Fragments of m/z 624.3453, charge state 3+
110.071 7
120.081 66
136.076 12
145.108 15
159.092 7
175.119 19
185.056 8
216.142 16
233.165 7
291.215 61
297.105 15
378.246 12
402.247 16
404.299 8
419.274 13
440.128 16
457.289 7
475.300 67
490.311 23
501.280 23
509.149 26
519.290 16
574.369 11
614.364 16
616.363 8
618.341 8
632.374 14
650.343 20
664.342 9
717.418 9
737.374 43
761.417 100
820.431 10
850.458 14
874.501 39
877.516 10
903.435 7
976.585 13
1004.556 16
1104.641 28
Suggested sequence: (itraq4)-SLSSLELFLSC(cam)AQK(itraq4)
Estimated confidence: 99%
Also possible: nothing close
Elemental formula: C77[13C]6H139N19[15N]2O25S
Monoisotopic mass: 1870.0114 Da
Error: +1.4 ppm
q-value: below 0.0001
Protein match: Coiled-coil domain-containing protein 91 (Ccdc91, Q9D8L5)
Position in protein: 415-428
Measured neutral mass: 1870.014 Da
Residues the ladder does not order: S1-S4
Explained peaks:
m/z 120.081: imm. F
m/z 145.108: whole tag
m/z 291.215: y1
m/z 402.247: y2-NH3
m/z 419.274: y2
m/z 490.311: y3
m/z 501.280: b4-H2O
m/z 519.290: b4
m/z 614.364: b5-H2O
m/z 618.341: parent-H2O+++
m/z 632.374: b5
m/z 650.343: y4
m/z 737.374: y5
m/z 761.417: b6
m/z 850.458: y6
m/z 874.501: b7

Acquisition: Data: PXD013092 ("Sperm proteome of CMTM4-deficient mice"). Sample species: Mus musculus. Sample conditions: material: sperm; itraq mix: Cmtm4 knockout and wild type. Digestion was done with trypsin. Spectra from Q Exactive.